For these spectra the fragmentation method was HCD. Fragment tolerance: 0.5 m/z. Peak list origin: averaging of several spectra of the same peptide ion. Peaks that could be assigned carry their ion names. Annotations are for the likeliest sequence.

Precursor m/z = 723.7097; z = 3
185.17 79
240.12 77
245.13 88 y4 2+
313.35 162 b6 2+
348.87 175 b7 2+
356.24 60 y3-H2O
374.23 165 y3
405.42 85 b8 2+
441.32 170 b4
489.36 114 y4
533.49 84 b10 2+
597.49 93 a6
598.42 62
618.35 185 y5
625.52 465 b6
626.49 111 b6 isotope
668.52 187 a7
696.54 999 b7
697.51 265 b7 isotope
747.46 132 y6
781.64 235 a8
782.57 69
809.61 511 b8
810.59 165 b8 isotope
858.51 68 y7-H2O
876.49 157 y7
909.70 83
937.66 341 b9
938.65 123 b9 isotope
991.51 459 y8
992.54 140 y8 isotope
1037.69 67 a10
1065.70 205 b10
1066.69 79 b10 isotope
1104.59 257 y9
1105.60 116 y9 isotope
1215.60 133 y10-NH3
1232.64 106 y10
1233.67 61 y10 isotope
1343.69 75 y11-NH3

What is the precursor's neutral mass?
With 1.00728 as the proton mass, (m/z − 1.00728) × 3 = 2168.107 Da.

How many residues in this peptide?
Number of residues: 19.

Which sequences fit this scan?
RGNLIAALQQLDEEEDINK
ID confidence: 0.99

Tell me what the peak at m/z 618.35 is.
Assignment for m/z 618.35: y5, i.e. the last 5 residues (EDINK), charge 1+.